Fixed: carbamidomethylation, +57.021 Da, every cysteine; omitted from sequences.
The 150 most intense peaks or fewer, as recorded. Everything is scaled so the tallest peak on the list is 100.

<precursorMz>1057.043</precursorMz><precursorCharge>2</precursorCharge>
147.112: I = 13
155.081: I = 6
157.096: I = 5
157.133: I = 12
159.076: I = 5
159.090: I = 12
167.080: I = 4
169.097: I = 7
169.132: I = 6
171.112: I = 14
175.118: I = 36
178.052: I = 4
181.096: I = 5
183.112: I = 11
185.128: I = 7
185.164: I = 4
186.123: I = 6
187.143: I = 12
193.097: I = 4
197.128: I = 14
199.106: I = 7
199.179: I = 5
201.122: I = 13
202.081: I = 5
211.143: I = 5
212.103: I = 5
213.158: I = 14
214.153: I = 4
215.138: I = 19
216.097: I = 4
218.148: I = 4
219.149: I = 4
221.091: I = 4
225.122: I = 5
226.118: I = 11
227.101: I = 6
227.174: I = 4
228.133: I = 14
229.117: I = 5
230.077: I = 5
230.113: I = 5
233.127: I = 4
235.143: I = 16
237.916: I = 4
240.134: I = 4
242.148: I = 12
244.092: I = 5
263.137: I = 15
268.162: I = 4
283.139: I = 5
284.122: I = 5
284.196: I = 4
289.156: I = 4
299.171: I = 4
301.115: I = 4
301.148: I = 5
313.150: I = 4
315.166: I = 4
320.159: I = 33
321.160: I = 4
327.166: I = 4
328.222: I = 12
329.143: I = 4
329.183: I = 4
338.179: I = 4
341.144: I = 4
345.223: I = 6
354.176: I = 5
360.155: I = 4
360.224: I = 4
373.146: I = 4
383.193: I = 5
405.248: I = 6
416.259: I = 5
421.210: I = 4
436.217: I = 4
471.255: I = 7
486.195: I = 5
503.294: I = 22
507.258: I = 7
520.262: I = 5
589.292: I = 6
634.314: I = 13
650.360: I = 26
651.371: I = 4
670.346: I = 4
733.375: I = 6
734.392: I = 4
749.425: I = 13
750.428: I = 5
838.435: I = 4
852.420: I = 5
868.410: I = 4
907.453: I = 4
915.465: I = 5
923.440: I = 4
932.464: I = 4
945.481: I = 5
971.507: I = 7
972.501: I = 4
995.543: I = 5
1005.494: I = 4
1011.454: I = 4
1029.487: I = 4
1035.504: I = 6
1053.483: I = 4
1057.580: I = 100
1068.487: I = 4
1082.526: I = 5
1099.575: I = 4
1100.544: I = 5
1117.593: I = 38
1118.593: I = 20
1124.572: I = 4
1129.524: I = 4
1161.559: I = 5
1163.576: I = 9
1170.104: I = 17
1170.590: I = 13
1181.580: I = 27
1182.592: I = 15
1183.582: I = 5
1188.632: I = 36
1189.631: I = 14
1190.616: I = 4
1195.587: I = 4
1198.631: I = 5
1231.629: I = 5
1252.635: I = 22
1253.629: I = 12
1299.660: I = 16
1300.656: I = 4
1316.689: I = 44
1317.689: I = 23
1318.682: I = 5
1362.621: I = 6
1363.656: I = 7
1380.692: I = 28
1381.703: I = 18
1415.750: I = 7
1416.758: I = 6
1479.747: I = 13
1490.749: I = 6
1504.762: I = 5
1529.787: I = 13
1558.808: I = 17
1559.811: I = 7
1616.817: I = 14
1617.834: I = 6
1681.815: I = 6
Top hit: VYGLSNVQAGEM(ox)VVFSAGLR
Assignment confidence: very strong
Not ruled out: none in contention
Elemental formula: C93H149N25O29S | Monoisotopic mass: 2112.0674 Da | Matched intensity: 45% | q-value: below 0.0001 | Observed mass: 2112.071 Da
Identified fragments: 175.118 is y1 +R, 345.223 is y3 +GL, 416.259 is y4 +A, 503.294 is y5 +S, 650.360 is y6 +F, 749.425 is y7 +V, 995.543 is y9 +M(ox)V, 1124.572 is y10 +E, 1181.580 is y11 +G, 1252.635 is y12 +A, 1380.692 is y13 +Q, 1479.747 is y14 +V, 263.137 is b2 +VY, 320.159 is b3 +G, 634.314 is b6 +LSN, 733.375 is b7 +V, 932.464 is b9 +QA, 1117.593 is y11-CH4SO, 1163.576 is y11-H2O, 1188.632 is y12-CH4SO, 1316.689 is y13-CH4SO, 1363.656 is y13-NH3, 1415.750 is y14-CH4SO, 915.465 is b9-NH3, 971.507 is b10-H2O, 1100.544 is b11-H2O, 1300.656 is b13-CH4SO, 235.143 is a2, 216.097 is internal SAG, 242.148 is internal AGL, 283.139 is internal SNV-H2O, 299.171 is internal VQA, 301.148 is internal SNV, 315.166 is internal LSN, 329.183 is internal SAGL, 321.160 is b3 M+1, 750.428 is y7 M+1, 1118.593 is y11-CH4SO M+1, 1182.592 is y11 M+1, 1189.631 is y12-CH4SO M+1, 1253.629 is y12 M+1, 1317.689 is y13-CH4SO M+1, 1318.682 is y13-CH4SO M+2, 1381.703 is y13 M+1, 1416.758 is y14-CH4SO M+1

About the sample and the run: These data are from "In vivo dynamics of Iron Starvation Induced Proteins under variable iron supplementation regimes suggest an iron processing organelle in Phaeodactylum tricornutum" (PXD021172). Taxon: Phaeodactylum tricornutum. Experimental condition: material: cells. Protease used: trypsin. Instrument for these spectra: Q Exactive Plus.